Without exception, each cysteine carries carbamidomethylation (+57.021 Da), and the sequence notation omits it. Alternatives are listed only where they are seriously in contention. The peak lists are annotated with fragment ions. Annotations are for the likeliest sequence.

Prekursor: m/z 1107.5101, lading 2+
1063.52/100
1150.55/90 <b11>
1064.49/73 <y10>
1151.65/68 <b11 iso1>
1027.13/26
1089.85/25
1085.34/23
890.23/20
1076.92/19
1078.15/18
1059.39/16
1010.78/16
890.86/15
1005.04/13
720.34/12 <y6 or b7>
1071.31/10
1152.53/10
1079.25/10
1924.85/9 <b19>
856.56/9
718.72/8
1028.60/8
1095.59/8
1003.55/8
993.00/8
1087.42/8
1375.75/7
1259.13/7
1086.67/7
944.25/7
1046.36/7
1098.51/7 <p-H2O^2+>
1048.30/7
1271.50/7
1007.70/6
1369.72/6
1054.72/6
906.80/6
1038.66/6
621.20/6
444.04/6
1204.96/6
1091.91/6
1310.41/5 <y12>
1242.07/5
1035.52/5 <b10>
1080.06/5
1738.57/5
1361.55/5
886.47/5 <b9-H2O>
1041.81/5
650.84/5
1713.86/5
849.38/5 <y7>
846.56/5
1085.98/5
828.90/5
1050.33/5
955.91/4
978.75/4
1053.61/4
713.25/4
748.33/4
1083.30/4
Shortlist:
1. YRGTAGNALMDGASQ[+0.9840]LMGEN[+0.9840]R: 0.55
2. YRGTAGNALMDGASQ[+0.9840]LMGENR as its M+1 isotope: 0.15
3. YRGTAGNALMDGASQLMGEN[+0.9840]R as its M+1 isotope: 0.10
Deamidation and a 13C precursor both add about 1 Da.
Measured neutral mass: 2213.006 Da

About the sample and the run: The specimen is from Homo sapiens. The peptides come from proteins digested with trypsin. The fragments were produced by CID. The fragment scans are low resolution (about ±0.5 m/z).